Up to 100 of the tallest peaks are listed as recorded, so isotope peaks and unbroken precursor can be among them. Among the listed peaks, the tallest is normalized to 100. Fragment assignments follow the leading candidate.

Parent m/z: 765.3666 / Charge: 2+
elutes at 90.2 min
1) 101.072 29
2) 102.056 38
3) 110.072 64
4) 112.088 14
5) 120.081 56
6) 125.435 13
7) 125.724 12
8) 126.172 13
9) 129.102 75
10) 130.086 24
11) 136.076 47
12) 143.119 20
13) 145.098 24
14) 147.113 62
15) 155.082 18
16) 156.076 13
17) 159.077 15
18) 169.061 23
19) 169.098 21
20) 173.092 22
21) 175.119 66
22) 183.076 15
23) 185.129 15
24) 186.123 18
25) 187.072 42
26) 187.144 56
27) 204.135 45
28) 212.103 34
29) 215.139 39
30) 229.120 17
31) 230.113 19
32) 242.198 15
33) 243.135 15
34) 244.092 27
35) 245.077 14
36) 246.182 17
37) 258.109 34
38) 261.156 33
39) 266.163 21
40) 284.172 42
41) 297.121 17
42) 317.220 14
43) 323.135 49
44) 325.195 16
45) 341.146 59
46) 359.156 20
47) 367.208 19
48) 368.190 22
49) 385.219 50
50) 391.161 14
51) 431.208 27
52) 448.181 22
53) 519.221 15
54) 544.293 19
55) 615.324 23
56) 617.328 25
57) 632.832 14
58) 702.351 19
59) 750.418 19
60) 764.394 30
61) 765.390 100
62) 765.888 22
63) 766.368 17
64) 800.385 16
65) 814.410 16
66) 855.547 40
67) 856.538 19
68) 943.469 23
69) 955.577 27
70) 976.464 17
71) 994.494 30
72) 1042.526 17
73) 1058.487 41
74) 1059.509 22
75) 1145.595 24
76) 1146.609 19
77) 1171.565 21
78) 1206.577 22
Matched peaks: 147.113 = y1 | 284.172 = y2 | 431.208 = y3 | 544.293 = y4 | 615.324 = y5 | 943.469 = y8 | 1058.487 = y9 | 1171.565 = y10 | 187.072 = b2 | 258.109 = b3 | 359.156 = b4 | 129.102 = y1-H2O | 130.086 = y1-NH3 | 266.163 = y2-H2O | 367.208 = y3-CH4SO | 994.494 = y9-CH4SO | 169.061 = b2-H2O | 341.146 = b4-H2O | 102.056 = a1 | 159.077 = a2 | 230.113 = a3 | 101.072 = Q immonium | 110.072 = H immonium
Peptide candidates: {"EGATLDEAQALM(ox)HK": "very strong, 99%"}
Modified residues: oxidation on M12 | Elemental formula: C63H104N18O24S | Precursor error: -0.3 ppm | Explained intensity: 35% | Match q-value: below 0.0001 | Protein match: Inosine-5'-monophosphate dehydrogenase (guaB, A0ABR4REA7) | Species: Bordetella bronchiseptica | Residues the ladder does not order: E1-G2, E7-Q9

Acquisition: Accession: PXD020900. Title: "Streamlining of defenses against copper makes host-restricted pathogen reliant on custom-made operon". The sample is from Bordetella bronchiseptica. Experimental condition: material: cells; medium: Stainer-Scholte medium. The digestion used trypsin. The instrument in this experiment was Q Exactive.